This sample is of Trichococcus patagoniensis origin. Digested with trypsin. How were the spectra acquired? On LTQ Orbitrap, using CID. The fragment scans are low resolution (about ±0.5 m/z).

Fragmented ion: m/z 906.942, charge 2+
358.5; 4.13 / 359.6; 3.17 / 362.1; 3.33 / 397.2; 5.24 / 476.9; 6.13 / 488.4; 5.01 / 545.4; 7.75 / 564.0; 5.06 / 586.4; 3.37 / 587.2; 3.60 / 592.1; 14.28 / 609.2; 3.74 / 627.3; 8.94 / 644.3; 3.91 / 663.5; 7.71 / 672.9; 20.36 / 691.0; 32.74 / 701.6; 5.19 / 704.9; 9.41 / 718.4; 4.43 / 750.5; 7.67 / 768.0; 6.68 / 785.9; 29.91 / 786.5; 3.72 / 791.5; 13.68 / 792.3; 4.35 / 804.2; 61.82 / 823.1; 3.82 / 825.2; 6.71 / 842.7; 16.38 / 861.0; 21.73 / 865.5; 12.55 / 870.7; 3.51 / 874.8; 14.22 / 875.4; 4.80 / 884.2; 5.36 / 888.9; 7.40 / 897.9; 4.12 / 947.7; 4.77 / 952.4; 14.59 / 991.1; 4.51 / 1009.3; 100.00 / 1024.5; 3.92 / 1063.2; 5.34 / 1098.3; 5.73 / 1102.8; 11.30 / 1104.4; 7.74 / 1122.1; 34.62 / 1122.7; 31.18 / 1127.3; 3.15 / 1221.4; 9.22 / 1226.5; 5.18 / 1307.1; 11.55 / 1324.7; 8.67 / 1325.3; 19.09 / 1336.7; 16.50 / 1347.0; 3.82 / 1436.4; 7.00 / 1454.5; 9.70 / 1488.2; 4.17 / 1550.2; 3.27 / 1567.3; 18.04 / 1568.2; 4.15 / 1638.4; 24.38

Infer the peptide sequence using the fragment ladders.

The precursor m/z of 906.942 at charge 2+ translates to a neutral mass of 1811.869 Da.

y series, read from the C-terminus, starting from water plus a proton (19.018):
y? 587.2: +568.2 = residues not identified by this step
y? 865.5: +278.3 = a mass that would fit D + Y, or F + M, or M + M(+15.99)
y? 952.4: +86.9 = S
y? 1009.3: +56.9 = G
y? 1122.7: +113.4 = L/I
y? 1221.4: +98.7 = V
y? 1336.7: +115.3 = D
Taking the last y ion from MH+ leaves 476.2 = residues not identified by this step

Stepping through the b ions from the N-terminus, beginning from a proton (1.007):
b? 592.1: +591.1 = residues not identified by this step
b? 691.0: +98.9 = V
b? 804.2: +113.2 = L/I
b? 1063.2: +259.0 = a mass that would fit C(+57.02) + V, or K/Q + M
b? 1226.5: +163.3 = Y
b? 1325.3: +98.8 = V
b? 1454.5: +129.2 = E
b? 1638.4: +183.9 = a mass that would fit A + L/I, or P + S
Gap from the last b ion to MH+ - H2O: 156.5 = R

Joining the ladders at b 1063.2 and y 865.5: 114.8 = D

The steps fix <476.2>DVLGSDYVE<183.9>R, where a mass stands for residues that they leave open. L is written for L/I.

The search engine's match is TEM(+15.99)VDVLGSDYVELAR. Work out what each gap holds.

The gap of 476.2 is TEM(+15.99)V, calculated 476.194.
The gap of 183.9 is LA, calculated 184.121.
The peptide's calculated mass is 1811.861 Da.

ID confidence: 99%
Assignments: 587.2 -> y5; 865.5 -> y7; 952.4 -> y8; 1009.3 -> y9; 1122.7 -> y10; 1221.4 -> y11; 1336.7 -> y12; 718.4 -> y13 2+; 791.5 -> y14 2+; 592.1 -> b5; 691.0 -> b6; 804.2 -> b7; 1063.2 -> b10; 1226.5 -> b11; 1325.3 -> b12; 1454.5 -> b13; 1638.4 -> b15; 1104.4 -> y10-H2O; 672.9 -> b6-H2O; 1436.4 -> b13-H2O; 564.0 -> a5; 897.9 -> p-H2O 2+